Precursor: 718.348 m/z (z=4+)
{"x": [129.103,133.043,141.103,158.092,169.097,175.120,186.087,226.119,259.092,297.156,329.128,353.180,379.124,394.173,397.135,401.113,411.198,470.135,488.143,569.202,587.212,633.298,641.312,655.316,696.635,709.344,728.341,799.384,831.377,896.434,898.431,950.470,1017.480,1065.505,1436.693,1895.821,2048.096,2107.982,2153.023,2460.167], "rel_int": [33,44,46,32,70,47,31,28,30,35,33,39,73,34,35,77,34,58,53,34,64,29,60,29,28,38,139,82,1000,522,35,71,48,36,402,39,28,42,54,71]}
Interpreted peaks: 158.092 a2, 175.120 y1, 186.087 b2, 226.119 int(AGP), 297.156 int(PAQ), 353.180 int(PAPS), 411.198 b5, 633.298 y15++, 641.312 y7, 728.341 y8, 799.384 y9, 896.434 y10, 2107.982 y24, 2460.167 y28
Suggested sequence: [Carbamidomethyl]-GAGPAPSPAPAQPGHAPSPGGSAPASGGGSAHR
Match probability: 25%
Neutral mass: 2869.363 Da

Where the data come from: The sample was sourced from Gallus gallus. Enzyme used for proteolysis: trypsin. What were the spectra measured on? LTQ Orbitrap Velos.